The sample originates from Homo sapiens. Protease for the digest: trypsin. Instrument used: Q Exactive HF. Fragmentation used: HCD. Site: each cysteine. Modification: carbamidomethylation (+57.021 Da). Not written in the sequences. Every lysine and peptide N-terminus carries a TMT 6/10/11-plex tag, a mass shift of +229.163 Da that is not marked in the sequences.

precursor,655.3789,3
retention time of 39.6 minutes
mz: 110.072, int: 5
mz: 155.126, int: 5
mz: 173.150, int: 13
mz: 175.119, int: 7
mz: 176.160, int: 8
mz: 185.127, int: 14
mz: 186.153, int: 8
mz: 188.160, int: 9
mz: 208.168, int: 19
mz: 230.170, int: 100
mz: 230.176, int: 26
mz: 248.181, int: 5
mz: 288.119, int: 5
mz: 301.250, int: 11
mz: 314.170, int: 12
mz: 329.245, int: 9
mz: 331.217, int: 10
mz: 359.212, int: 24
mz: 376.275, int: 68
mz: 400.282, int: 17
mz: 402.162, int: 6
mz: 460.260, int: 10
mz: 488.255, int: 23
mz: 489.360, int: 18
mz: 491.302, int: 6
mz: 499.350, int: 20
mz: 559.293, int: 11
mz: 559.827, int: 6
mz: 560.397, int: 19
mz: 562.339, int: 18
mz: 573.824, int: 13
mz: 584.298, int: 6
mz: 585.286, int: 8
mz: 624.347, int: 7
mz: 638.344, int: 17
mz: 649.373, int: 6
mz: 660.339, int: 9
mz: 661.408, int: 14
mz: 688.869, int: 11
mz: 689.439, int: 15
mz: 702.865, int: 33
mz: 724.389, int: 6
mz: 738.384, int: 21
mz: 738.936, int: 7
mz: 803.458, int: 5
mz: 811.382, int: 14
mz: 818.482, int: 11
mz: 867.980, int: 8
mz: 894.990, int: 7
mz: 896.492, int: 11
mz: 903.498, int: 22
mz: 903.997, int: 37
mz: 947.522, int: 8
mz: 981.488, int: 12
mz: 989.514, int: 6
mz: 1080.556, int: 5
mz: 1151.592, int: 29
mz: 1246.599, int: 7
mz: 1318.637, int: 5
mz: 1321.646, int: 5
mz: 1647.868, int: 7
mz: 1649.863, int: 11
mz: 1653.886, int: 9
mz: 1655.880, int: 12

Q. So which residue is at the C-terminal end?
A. K (lysine).

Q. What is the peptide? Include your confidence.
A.
* EEATKEEEAIK - 0.99

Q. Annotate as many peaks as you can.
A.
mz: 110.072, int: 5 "unknown"
mz: 155.126, int: 5 "unknown"
mz: 173.150, int: 13 "unknown"
mz: 175.119, int: 7 "unknown"
mz: 176.160, int: 8 "unknown"
mz: 185.127, int: 14 "unknown"
mz: 186.153, int: 8 "unknown"
mz: 188.160, int: 9 "unknown"
mz: 208.168, int: 19 "unknown"
mz: 230.170, int: 100 "whole tag"
mz: 230.176, int: 26 "unknown"
mz: 248.181, int: 5 "unknown"
mz: 288.119, int: 5 "unknown"
mz: 301.250, int: 11 "unknown"
mz: 314.170, int: 12 "int(EAI)"
mz: 329.245, int: 9 "unknown"
mz: 331.217, int: 10 "a1"
mz: 359.212, int: 24 "b1"
mz: 376.275, int: 68 "y1"
mz: 400.282, int: 17 "unknown"
mz: 402.162, int: 6 "unknown"
mz: 460.260, int: 10 "a2"
mz: 488.255, int: 23 "b2"
mz: 489.360, int: 18 "y2"
mz: 491.302, int: 6 "unknown"
mz: 499.350, int: 20 "unknown"
mz: 559.293, int: 11 "b3"
mz: 559.827, int: 6 "unknown"
mz: 560.397, int: 19 "y3"
mz: 562.339, int: 18 "unknown"
mz: 573.824, int: 13 "b6(2+)"
mz: 584.298, int: 6 "unknown"
mz: 585.286, int: 8 "unknown"
mz: 624.347, int: 7 "unknown"
mz: 638.344, int: 17 "b7(2+)"
mz: 649.373, int: 6 "precursor-18(3+)"
mz: 660.339, int: 9 "b4"
mz: 661.408, int: 14 "unknown"
mz: 688.869, int: 11 "unknown"
mz: 689.439, int: 15 "y4"
mz: 702.865, int: 33 "b8(2+)"
mz: 724.389, int: 6 "unknown"
mz: 738.384, int: 21 "b9(2+)"
mz: 738.936, int: 7 "y9(2+)"
mz: 803.458, int: 5 "y10(2+)"
mz: 811.382, int: 14 "unknown"
mz: 818.482, int: 11 "y5"
mz: 867.980, int: 8 "unknown"
mz: 894.990, int: 7 "unknown"
mz: 896.492, int: 11 "unknown"
mz: 903.498, int: 22 "unknown"
mz: 903.997, int: 37 "unknown"
mz: 947.522, int: 8 "y6"
mz: 981.488, int: 12 "unknown"
mz: 989.514, int: 6 "unknown"
mz: 1080.556, int: 5 "unknown"
mz: 1151.592, int: 29 "unknown"
mz: 1246.599, int: 7 "unknown"
mz: 1318.637, int: 5 "unknown"
mz: 1321.646, int: 5 "unknown"
mz: 1647.868, int: 7 "unknown"
mz: 1649.863, int: 11 "unknown"
mz: 1653.886, int: 9 "unknown"
mz: 1655.880, int: 12 "unknown"

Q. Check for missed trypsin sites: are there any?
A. The enzyme failed to cut after K5, giving a count of 1.